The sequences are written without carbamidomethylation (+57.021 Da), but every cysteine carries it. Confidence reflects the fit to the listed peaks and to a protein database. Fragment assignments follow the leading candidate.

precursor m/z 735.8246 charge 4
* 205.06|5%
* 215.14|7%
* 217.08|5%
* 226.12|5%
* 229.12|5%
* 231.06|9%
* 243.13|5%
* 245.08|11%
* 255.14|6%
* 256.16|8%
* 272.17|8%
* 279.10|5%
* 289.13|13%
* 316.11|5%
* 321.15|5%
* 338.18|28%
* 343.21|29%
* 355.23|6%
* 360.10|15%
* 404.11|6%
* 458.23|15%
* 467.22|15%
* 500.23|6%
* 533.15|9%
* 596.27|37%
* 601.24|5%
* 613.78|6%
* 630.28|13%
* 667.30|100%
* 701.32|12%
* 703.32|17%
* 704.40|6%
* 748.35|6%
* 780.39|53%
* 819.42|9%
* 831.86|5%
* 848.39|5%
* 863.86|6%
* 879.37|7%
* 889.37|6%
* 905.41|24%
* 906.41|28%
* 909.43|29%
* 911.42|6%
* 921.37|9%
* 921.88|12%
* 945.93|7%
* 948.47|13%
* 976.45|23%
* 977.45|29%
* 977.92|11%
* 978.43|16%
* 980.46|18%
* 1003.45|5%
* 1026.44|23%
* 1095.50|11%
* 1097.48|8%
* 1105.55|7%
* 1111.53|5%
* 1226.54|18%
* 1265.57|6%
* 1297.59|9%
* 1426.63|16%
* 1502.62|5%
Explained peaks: 255.14 = y2-NH3, 256.16 = int(AAL), 272.17 = y2, 343.21 = y3, 355.23 = int(VAAL), 360.10 = int(DDE), 404.11 = b3, 458.23 = y4, 533.15 = b4, 630.28 = y6, 701.32 = y7, 831.86 = y17-CH4SO++, 848.39 = y8, 863.86 = y17++, 889.37 = y18-CH4SO++, 905.41 = y9, 906.41 = y9 13C, 921.37 = y18++, 921.88 = y18++ 13C, 945.93 = y19-CH4SO++, 976.45 = y10, 977.92 = y19++
Proposed peptide: [Acetyl]-MDDEVAALVIDNGSGM[Oxidation]CKAGFAGDDAPR
Match probability: 90%
Modified residues: acetylation on the N-terminus and oxidation on M16
Molecular formula: C120H190N34O46S3
Calculated monoisotopic mass: 2939.2736 Da
Matched intensity: 30%
Neutral mass: 2939.269 Da

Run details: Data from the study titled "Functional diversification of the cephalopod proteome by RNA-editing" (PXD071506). Species in the dataset: Homo sapiens and Doryteuthis pealeii. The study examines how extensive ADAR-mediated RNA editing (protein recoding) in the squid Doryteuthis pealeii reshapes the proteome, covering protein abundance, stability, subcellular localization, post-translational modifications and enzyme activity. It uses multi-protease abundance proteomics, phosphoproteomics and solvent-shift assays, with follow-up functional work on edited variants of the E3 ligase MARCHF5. The digest was prepared with trypsin. The instrument was Orbitrap Exploris 480, and the fragmentation method was HCD.